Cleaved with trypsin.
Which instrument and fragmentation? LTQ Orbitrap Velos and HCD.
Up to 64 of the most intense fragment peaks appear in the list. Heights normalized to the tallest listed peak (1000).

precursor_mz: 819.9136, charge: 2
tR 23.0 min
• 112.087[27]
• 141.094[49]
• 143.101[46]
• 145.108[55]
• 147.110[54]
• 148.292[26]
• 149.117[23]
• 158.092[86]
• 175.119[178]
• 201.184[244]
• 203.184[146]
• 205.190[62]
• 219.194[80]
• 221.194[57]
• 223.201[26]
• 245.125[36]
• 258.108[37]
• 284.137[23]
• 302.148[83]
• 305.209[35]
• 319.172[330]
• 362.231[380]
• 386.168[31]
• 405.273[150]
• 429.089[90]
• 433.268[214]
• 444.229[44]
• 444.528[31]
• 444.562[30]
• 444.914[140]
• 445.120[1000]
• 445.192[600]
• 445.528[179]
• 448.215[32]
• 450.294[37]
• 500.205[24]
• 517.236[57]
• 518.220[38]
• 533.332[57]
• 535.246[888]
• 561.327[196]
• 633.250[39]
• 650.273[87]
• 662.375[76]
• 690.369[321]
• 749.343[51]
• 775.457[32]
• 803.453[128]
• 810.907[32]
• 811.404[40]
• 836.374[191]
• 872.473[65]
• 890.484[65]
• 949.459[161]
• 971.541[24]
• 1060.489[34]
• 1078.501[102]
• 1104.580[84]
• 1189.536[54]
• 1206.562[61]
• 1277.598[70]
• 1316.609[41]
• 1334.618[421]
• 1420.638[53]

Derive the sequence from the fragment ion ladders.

The precursor at m/z 819.9136, charge 2+, has a neutral mass of 1637.813 Da.

From the C-terminus, the y series, with water plus one proton (19.018) as its origin:
y1 175.119: +156.101 = R
y3 319.172: +144.053 = a gap, perhaps G + S
y4 448.215: +129.043 = E
y5 535.246: +87.031 = S
y6 650.273: +115.027 = D
y7 749.343: +99.070 = V
y8 836.374: +87.031 = S
y9 949.459: +113.085 = L/I
y10 1078.501: +129.042 = E
y11 1206.562: +128.061 = Q
y12 1277.598: +71.036 = A
From the final y ion to the whole peptide (MH+): 361.22 = G with the terminal +304.21

b ladder (N-terminus first), start = proton (1.007):
b1 362.231: +361.224 = G with the terminal +304.21
b2 433.268: +71.037 = A
b3 561.327: +128.059 = Q
b4 690.369: +129.042 = E
b5 803.453: +113.084 = L/I
b6 890.484: +87.031 = S
b8 1104.580: +214.096 = a gap, perhaps D + V

Together the steps give [iTRAQ8plex]-GAQELSVDSE[144.053]R, with each open stretch written as its mass. L stands for leucine or isoleucine, which have the same mass.

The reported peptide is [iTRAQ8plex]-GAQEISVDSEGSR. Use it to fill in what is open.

The gap of 144.053 is GS, calculated 144.053.
Total: 1637.816 Da calculated, 1637.813 Da from the precursor.

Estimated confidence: almost certain, 99%
Peak labels:
ion	m/z
y1	175.12
y3	319.17
y4	448.22
y5	535.25
y6	650.27
y7	749.34
y8	836.37
y9	949.46
y10	1078.50
y11	1206.56
y12	1277.60
b1	362.23
b2	433.27
b3	561.33
b4	690.37
b5	803.45
b6	890.48
b8	1104.58
y1-17	158.09
y2-17	245.13
y3-17	302.15
y5-18	517.24
y5-17	518.22
y6-17	633.25
y10-18	1060.49
y11-17	1189.54
b6-18	872.47
b7-18	971.54
a2	405.27
a3	533.33
a4	662.38
a5	775.46
precursor-18(2+)	810.91
precursor-17(2+)	811.40
internal QE	258.11
imm. R-17	112.09
whole tag	305.21